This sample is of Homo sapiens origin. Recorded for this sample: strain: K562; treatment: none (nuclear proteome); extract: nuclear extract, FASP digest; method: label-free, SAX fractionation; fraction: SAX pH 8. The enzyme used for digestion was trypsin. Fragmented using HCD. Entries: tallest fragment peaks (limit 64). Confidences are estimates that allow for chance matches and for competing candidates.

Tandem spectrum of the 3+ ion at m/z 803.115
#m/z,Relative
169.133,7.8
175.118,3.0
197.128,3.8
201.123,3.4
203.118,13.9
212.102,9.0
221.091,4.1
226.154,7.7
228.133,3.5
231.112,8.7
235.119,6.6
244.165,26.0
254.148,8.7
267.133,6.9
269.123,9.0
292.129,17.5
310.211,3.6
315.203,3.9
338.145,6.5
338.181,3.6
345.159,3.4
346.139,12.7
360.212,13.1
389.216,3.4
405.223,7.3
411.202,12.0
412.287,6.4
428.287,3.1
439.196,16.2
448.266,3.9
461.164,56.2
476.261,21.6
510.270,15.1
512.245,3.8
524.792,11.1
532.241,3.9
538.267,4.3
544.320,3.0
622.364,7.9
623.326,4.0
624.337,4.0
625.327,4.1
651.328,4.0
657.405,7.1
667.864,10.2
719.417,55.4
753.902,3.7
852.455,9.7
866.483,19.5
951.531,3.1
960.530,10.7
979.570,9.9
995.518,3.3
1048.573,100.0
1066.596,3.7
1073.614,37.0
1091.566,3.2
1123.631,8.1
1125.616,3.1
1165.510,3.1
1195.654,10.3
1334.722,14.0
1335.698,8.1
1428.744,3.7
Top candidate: GPVYPHPVLLPNGSLFPGHLAPK
Match confidence: very strong, 99%
Competing matches: none in contention
Theoretical neutral mass: 2406.3212 Da
Backbone bonds with an ion: 13 of 22
From protein: BCL-6 corepressor (BCOR, Q6W2J9)
Residues: 677-699
Organism: Homo sapiens
Marked peaks:
169.133 int PV-CO
197.128 int PV
201.123 int SL
212.102 int PN
226.154 a(3)+
235.119 int PH
244.165 y(2)+
254.148 b(3)+
269.123 int PNG
310.211 int PVL
315.203 y(3)+
360.212 y(7)++
405.223 int PGHL
428.287 y(4)+
476.261 int PGHLA
524.792 y(10)-H2O++
544.320 int PHPVL
622.364 y(6)+
623.326 a(6)+
651.328 b(6)+
657.405 int PHPVLL
667.864 y(13)++
719.417 y(7)+
866.483 y(8)+
960.530 b(9)+
979.570 y(9)+
1066.596 y(10)+
1073.614 b(10)+
1123.631 y(11)+
1334.722 y(13)+
1428.744 b(14)+